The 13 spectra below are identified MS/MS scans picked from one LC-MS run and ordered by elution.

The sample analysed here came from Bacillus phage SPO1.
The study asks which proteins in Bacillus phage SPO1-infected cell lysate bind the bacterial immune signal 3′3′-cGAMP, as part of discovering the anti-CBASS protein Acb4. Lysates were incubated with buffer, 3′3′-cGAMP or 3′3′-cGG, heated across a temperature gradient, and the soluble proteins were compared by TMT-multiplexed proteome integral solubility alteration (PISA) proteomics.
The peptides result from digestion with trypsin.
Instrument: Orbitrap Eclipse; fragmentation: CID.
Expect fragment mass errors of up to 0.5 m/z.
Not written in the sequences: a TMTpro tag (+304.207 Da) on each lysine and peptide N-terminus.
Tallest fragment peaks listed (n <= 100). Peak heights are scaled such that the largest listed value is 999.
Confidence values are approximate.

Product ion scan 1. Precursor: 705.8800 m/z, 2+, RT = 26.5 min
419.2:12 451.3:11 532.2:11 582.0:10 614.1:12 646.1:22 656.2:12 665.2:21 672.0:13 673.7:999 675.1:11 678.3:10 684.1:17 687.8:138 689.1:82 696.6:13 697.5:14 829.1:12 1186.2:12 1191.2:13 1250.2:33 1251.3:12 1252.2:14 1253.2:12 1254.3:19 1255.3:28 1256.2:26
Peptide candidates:
* NYSSGM(+15.99)K 0.90
Monoisotopic mass: 1409.7470 Da
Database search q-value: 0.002
Residues the ladder does not order: N1-K7
Peak assignments: -

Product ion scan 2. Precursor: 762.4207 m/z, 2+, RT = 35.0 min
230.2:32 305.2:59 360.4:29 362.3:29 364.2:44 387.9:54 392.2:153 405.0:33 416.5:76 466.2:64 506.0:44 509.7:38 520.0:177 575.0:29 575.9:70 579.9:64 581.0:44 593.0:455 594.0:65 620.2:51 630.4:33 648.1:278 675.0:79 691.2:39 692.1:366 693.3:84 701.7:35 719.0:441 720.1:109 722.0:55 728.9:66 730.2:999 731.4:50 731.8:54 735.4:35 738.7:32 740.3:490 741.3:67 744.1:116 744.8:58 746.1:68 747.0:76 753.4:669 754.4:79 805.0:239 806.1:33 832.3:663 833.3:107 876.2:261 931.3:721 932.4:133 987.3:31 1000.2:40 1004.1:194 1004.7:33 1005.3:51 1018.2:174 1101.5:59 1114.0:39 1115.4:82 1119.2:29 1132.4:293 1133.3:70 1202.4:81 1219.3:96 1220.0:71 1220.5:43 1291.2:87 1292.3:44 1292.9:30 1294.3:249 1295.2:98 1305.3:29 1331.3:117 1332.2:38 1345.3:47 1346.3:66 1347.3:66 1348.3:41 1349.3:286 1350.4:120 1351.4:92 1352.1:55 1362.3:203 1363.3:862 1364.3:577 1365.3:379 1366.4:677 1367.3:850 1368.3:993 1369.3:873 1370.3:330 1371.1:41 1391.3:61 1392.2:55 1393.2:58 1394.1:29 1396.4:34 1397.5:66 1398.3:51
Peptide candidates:
* SQQAIVSTTER 0.99
Monoisotopic mass: 1522.8276 Da
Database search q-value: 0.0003
Organism: Bacillus phage
Residues the ladder does not order: T9-E10
Peak assignments: 405.0 [y3] | 506.0 [y4] | 593.0 [y5] | 692.1 [y6] | 805.0 [y7] | 876.2 [y8] | 1004.1 [y9] | 1132.4 [y10] | 520.0 [b2] | 648.1 [b3] | 719.0 [b4] | 832.3 [b5] | 931.3 [b6] | 1018.2 [b7] | 1349.3 [b10] | 387.9 [y3-NH3] | 575.0 [y5-H2O] | 575.9 [y5-NH3] | 675.0 [y6-NH3] | 987.3 [y9-NH3] | 1202.4 [b9-H2O] | 620.2 [a3] | 691.2 [a4] | 753.4 [prec-H2O²⁺] | 594.0 [y5+i] | 720.1 [b4+i] | 806.1 [y7+i] | 833.3 [b5+i] | 932.4 [b6+i] | 1133.3 [y10+i] | 1350.4 [b10+i]

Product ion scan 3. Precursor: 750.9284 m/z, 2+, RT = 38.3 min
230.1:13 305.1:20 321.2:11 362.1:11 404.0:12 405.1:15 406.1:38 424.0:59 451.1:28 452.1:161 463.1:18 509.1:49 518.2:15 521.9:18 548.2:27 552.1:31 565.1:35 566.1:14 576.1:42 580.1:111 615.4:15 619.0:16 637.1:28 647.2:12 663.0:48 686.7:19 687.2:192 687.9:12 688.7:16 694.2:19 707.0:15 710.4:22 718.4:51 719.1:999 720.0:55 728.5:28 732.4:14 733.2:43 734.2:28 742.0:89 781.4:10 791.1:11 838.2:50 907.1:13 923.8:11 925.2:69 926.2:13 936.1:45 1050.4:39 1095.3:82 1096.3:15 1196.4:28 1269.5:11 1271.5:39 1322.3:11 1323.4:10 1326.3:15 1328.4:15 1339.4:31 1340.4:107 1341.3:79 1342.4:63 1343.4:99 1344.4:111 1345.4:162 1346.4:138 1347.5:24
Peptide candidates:
* TGLSGSENK 0.90
Monoisotopic mass: 1499.8441 Da
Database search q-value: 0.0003
Residues the ladder does not order: G2-L3, G5-E7
Peak assignments: 451.1 [y1] | 565.1 [y2] | 838.2 [y5] | 925.2 [y6] | 1095.3 [y8] | 406.1 [b1] | 576.1 [b3] | 663.0 [b4] | 936.1 [b7] | 1050.4 [b8] | 742.0 [prec-H2O²⁺] | 566.1 [y2+i] | 926.2 [y6+i] | 1096.3 [y8+i]

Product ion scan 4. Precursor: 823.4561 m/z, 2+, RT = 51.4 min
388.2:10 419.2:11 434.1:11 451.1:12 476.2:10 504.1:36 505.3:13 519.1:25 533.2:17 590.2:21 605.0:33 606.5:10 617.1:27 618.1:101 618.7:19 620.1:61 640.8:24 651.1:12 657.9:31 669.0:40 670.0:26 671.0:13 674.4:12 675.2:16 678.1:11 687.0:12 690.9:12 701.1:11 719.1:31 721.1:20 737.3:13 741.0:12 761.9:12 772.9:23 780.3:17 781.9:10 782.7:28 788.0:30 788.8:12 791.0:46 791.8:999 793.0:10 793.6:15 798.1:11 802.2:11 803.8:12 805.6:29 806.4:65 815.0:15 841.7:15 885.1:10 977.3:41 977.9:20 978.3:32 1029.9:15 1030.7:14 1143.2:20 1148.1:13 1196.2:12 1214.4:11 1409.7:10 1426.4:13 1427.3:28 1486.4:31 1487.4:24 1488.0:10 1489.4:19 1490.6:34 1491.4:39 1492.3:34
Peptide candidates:
* QAIGSTDAM(+15.99)K 0.90
Monoisotopic mass: 1644.9002 Da
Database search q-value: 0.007
Residues the ladder does not order: Q1-A2, G4-D7, A8-K10
Peak assignments: 669.0 [y3] | 504.1 [b2] | 617.1 [b3] | 977.3 [b7]

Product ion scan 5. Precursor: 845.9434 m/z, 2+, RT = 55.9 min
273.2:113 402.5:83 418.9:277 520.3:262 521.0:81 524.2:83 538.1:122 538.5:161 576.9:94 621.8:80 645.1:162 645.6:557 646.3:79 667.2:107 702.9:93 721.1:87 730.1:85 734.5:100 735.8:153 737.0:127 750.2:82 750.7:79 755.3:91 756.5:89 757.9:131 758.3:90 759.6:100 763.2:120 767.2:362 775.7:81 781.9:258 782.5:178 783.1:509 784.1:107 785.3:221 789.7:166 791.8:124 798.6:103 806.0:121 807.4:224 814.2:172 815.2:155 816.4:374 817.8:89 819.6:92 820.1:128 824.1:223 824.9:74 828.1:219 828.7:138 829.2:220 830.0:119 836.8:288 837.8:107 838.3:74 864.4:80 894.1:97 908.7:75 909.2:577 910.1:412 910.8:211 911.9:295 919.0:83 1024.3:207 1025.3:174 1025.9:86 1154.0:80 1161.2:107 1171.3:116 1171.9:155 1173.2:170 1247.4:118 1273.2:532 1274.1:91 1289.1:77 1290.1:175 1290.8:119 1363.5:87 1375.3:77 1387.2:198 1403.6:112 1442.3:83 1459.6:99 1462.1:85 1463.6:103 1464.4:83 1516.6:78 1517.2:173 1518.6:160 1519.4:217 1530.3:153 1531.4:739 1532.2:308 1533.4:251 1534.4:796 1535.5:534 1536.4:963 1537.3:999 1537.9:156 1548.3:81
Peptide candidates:
* NTFIEHNEINR 0.90
Monoisotopic mass: 1689.8759 Da
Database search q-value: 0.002
Residues the ladder does not order: N1-T2, I4-E5, N7-N10
Peak assignments: 645.1 [y5] | 1024.3 [y8] | 520.3 [b2] | 667.2 [b3] | 909.2 [b5] | 1516.6 [b10] | 763.2 [b4-NH3] | 836.8 [prec-H2O²⁺] | 910.1 [b5+i]

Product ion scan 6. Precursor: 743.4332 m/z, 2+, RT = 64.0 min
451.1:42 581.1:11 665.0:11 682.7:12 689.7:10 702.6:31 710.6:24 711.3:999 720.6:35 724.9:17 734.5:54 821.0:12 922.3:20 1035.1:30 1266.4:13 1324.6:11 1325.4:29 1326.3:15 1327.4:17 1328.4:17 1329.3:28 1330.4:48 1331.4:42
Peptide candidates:
* NM(+15.99)VQELK 0.90
Monoisotopic mass: 1484.8518 Da
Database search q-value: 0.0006
Residues the ladder does not order: N1-L6
Peak assignments: 451.1 [y1] | 1035.1 [b6]

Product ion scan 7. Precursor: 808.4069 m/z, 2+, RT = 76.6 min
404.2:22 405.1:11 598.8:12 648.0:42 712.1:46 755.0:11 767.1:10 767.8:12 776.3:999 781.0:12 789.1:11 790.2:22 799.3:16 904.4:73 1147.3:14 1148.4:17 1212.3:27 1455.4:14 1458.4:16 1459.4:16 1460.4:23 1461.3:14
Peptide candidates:
* VSQGIDNEFM(+15.99)R 0.90
Monoisotopic mass: 1614.7996 Da
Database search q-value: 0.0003
Residues the ladder does not order: S2-D6, N7-R11
Peak assignments: 712.1 [y5] | 1212.3 [y10] | 404.2 [b1] | 904.4 [b6]

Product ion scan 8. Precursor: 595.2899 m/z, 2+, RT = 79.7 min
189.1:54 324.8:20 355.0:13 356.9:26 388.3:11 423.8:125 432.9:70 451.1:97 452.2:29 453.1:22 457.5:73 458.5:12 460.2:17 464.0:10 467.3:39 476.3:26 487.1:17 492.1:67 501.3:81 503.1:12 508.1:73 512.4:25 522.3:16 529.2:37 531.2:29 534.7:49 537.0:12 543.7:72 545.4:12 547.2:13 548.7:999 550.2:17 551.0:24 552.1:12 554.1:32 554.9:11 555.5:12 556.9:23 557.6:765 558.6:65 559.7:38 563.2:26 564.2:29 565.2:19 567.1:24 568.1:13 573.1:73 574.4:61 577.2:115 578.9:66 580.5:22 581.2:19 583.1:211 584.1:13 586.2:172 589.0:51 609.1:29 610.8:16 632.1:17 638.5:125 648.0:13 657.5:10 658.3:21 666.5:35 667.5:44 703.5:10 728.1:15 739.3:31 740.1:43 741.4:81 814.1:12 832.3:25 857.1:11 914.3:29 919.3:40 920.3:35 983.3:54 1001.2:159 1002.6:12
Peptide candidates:
* FEM(+15.99)EGSIG 0.90
Monoisotopic mass: 1188.5657 Da
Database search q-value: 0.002
Residues the ladder does not order: F1-G5, I7-G8
Peak assignments: 189.1 [y2] | 914.3 [b5] | 1001.2 [b6] | 586.2 [prec-H2O²⁺]

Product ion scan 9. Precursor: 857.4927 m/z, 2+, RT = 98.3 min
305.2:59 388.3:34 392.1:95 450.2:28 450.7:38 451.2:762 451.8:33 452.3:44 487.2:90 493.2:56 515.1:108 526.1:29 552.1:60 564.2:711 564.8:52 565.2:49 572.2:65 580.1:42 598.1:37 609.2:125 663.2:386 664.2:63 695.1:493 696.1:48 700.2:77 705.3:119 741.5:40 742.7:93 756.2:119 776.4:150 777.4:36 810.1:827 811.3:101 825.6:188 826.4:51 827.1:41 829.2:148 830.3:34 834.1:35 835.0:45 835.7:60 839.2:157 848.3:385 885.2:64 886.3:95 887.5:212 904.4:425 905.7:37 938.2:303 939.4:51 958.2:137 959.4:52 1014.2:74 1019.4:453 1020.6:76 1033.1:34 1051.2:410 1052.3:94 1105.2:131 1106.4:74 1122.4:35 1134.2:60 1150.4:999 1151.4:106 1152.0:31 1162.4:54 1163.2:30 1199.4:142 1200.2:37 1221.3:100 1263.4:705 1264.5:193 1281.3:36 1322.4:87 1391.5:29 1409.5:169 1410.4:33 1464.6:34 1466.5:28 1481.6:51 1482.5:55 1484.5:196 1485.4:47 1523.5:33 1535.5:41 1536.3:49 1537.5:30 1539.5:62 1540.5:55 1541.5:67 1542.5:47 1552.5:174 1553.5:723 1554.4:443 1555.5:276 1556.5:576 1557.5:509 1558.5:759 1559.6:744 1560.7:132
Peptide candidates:
* STSDDQLVLK 0.99
Monoisotopic mass: 1712.9806 Da
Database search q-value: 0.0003
Residues the ladder does not order: none
Peak assignments: 451.2 [y1] | 564.2 [y2] | 663.2 [y3] | 776.4 [y4] | 904.4 [y5] | 1019.4 [y6] | 1322.4 [y9] | 392.1 [b1] | 493.2 [b2] | 580.1 [b3] | 695.1 [b4] | 810.1 [b5] | 938.2 [b6] | 1051.2 [b7] | 1150.4 [b8] | 1263.4 [b9] | 552.1 [a3] | 1122.4 [a8] | 848.3 [prec-H2O²⁺] | 664.2 [y3+i] | 696.1 [b4+i] | 777.4 [y4+i] | 811.3 [b5+i] | 939.4 [b6+i] | 1020.6 [y6+i] | 1052.3 [b7+i] | 1151.4 [b8+i] | 1264.5 [b9+i]

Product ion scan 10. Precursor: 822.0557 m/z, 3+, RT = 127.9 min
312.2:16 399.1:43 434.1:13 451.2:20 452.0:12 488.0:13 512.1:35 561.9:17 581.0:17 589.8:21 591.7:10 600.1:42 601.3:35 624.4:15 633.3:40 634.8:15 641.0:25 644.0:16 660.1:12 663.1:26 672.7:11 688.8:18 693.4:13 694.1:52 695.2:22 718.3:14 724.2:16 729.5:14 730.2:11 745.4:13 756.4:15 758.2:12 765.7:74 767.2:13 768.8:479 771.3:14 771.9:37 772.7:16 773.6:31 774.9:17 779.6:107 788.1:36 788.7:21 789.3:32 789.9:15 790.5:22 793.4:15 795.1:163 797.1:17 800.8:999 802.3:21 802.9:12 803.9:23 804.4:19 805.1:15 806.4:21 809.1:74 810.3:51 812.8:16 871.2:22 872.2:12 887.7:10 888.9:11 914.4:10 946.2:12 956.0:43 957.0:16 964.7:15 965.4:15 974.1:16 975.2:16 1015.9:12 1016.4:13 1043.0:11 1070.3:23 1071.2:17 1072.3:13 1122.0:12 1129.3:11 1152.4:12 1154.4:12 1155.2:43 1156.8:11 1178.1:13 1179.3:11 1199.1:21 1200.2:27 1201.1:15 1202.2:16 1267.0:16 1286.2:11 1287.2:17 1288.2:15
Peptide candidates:
* EFIDFNESGM(+15.99)SVM(+15.99)ELSHR 0.90
Monoisotopic mass: 2463.1371 Da
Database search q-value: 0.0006
Residues the ladder does not order: E1-I3, F5-N6, G9-V12, S16-R18
Peak assignments: 399.1 [y3] | 512.1 [y4] | 641.0 [y5] | 788.1 [y6] | 589.8 [y10²⁺] | 633.3 [y11²⁺] | 694.1 [b3] | 809.1 [b4] | 1070.3 [b6] | 663.1 [b9-H2O²⁺] | 695.2 [b3+i] | 1071.2 [b6+i]

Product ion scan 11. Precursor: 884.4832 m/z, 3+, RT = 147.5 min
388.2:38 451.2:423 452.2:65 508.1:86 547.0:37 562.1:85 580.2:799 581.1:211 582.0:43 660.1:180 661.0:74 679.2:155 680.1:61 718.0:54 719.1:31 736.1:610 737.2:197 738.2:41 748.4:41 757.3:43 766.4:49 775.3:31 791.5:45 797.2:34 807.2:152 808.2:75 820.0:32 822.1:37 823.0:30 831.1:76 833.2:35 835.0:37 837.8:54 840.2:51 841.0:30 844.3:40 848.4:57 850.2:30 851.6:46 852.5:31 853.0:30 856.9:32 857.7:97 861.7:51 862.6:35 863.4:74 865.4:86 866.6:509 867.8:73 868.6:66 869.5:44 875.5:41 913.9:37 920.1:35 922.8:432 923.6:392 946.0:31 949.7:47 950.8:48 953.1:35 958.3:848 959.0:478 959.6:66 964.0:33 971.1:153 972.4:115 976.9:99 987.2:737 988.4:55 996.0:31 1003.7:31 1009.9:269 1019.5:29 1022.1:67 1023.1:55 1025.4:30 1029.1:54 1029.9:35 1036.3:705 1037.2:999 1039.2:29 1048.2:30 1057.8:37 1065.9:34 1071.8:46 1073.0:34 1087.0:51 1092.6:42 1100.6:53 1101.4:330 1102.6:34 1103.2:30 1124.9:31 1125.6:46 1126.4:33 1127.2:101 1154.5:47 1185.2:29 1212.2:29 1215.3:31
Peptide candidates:
* QNLPTIDQTSEEALAGVEK 0.99
Monoisotopic mass: 2650.4311 Da
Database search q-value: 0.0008
Residues the ladder does not order: Q1-N2, P4-A13
Peak assignments: 451.2 [y1] | 580.2 [y2] | 679.2 [y3] | 736.1 [y4] | 807.2 [y5] | 547.0 [b2] | 660.1 [b3] | 866.6 [b13²⁺] | 922.8 [b14²⁺] | 958.3 [b15²⁺] | 987.2 [b16²⁺] | 1036.3 [b17²⁺] | 1101.4 [b18²⁺] | 562.1 [y2-H2O] | 857.7 [b13-H2O²⁺ or b13-NH3²⁺] | 452.2 [y1+i] | 581.1 [y2+i] | 661.0 [b3+i] | 680.1 [y3+i] | 737.2 [y4+i] | 808.2 [y5+i]

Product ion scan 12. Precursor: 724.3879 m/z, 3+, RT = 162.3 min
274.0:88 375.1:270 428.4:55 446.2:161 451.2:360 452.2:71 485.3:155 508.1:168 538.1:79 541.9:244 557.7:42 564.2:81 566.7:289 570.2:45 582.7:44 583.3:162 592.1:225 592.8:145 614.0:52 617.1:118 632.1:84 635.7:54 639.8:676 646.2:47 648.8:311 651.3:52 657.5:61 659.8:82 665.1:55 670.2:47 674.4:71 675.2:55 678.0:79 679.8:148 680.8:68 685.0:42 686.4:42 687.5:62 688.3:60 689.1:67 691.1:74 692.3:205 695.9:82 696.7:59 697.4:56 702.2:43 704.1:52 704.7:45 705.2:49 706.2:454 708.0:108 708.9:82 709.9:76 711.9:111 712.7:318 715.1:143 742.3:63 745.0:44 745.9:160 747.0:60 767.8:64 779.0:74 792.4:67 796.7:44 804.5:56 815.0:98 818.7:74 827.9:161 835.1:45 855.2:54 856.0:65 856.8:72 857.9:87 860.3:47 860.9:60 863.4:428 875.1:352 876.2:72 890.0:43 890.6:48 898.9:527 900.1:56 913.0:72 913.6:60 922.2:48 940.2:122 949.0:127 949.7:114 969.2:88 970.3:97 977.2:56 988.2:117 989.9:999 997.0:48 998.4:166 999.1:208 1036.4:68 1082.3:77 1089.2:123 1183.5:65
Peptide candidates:
* TESYAILTLENDAATVR 0.90
Monoisotopic mass: 2170.1442 Da
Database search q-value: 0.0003
Residues the ladder does not order: T1-I6, L7-T8, E10-N11
Peak assignments: 274.0 [y2] | 375.1 [y3] | 446.2 [y4] | 632.1 [y6] | 875.1 [y8] | 988.2 [y9] | 969.2 [b6] | 1183.5 [b8] | 592.1 [b8²⁺] | 648.8 [b9²⁺] | 827.9 [b12²⁺] | 863.4 [b13²⁺] | 898.9 [b14²⁺] | 949.7 [b15²⁺] | 999.1 [b16²⁺] | 583.3 [b8-H2O²⁺] | 639.8 [b9-H2O²⁺] | 989.9 [b16-H2O²⁺] | 876.2 [y8+i]

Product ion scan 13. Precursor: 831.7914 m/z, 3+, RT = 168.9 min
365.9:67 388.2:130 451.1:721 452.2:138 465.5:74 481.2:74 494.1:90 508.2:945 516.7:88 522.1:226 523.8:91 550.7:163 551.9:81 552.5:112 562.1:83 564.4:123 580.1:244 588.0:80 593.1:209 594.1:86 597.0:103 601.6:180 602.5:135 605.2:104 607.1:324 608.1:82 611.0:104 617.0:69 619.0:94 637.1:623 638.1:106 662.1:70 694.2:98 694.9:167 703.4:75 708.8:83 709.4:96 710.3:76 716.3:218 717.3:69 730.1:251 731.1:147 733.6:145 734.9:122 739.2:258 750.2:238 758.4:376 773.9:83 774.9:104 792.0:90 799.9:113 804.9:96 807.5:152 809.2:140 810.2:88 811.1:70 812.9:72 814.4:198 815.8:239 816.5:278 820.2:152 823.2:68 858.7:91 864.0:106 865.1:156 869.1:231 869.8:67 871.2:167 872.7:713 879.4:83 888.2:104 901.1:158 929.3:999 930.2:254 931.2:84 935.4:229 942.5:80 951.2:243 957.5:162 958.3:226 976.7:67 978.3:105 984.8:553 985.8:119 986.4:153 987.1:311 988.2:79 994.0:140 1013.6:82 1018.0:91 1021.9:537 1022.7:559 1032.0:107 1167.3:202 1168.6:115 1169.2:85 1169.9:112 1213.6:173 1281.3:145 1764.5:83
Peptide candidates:
* QTAGSDPAAVIYDAVHAAK 0.98
Monoisotopic mass: 2492.3520 Da
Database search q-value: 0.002
Residues the ladder does not order: Q1-A3, I11-Y12, D13-V15
Peak assignments: 451.1 [y1] | 522.1 [y2] | 593.1 [y3] | 730.1 [y4] | 508.2 [y7²⁺] | 815.8 [y13²⁺] | 872.7 [y14²⁺] | 605.2 [b3] | 662.1 [b4] | 481.2 [b7²⁺] | 551.9 [b9²⁺] | 601.6 [b10²⁺] | 951.2 [b16²⁺] | 986.4 [b17²⁺] | 1021.9 [b18²⁺] | 452.2 [y1+i] | 594.1 [y3+i] | 731.1 [y4+i]